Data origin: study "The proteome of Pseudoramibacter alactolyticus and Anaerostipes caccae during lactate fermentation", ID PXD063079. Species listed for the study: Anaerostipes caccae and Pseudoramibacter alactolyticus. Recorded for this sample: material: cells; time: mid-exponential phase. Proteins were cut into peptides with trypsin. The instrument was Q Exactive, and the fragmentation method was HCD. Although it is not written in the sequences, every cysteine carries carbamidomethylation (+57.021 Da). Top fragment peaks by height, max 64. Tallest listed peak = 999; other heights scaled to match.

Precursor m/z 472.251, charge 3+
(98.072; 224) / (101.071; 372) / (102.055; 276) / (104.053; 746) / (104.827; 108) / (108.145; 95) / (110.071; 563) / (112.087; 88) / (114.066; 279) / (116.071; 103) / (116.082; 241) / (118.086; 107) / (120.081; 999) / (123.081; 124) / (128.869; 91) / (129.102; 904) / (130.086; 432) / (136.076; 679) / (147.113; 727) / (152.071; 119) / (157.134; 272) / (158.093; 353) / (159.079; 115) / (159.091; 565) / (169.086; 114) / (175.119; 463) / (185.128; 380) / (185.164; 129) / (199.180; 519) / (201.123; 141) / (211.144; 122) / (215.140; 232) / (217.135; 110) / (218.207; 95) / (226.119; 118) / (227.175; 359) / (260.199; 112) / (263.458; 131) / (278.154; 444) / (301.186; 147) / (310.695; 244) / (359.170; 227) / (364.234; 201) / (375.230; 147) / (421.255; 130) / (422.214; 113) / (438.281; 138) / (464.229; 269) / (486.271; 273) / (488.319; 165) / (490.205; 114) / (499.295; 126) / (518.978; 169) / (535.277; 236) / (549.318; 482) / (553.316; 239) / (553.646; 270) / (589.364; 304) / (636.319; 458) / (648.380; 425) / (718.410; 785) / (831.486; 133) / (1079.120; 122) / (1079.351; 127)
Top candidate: LIHGQVMTAWMK (0.99)
Modified residues: none; Molecular formula: C64H103N17O15S2; Share of listed intensity explained: 45%; Organism: Anaerostipes caccae; Observed mass: 1413.731 Da; Residues the ladder does not order: none
Fragment ions: 101.071: imm(Q) | 104.053: imm(M) | 110.071: imm(H) | 129.102: y(1)-H2O | 130.086: y(1)-NH3 | 147.113: y(1) | 159.091: imm(W) | 199.180: a(2) | 227.175: b(2) | 278.154: y(2) | 359.170: int. TAW | 364.234: b(3) | 421.255: b(4) | 422.214: int. HGQV | 464.229: y(3) | 535.277: y(4) | 549.318: b(5) | 636.319: y(5) | 648.380: b(6)